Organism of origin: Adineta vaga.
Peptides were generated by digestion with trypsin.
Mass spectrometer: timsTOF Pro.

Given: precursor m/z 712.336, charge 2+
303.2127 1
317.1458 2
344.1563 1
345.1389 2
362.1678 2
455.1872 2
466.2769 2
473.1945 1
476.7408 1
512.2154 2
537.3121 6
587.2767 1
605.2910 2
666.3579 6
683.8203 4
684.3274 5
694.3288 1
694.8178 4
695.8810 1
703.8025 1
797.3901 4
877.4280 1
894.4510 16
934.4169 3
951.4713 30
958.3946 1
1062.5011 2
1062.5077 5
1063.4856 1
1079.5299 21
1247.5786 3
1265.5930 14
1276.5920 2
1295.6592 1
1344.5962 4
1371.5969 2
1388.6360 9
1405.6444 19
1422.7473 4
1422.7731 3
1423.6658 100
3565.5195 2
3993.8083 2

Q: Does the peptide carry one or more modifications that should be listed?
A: None.

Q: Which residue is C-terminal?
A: The residue is arginine (R).

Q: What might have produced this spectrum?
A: GTGEQGPMEAYKR, probability 0.99

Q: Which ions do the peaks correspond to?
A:
303.2127: y2
466.2769: y3
537.3121: y4
666.3579: y5
797.3901: y6
894.4510: y7
951.4713: y8
1079.5299: y9
1265.5930: y11
683.8203: y12^2
345.1389: b4
473.1945: b5
958.3946: b10
877.4280: y7-17
1062.5011: y9-17
1247.5786: y11-18
455.1872: b5-18
512.2154: b6-18
317.1458: a4
1423.6658: precursor
684.3274: y12^2 13C

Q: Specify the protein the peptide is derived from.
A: Acid ceramidase-like protein (EDS130_LOCUS6465, A0A814JM07, Adineta ricciae), residues 419 to 431; number of other genes with the same peptide: 1.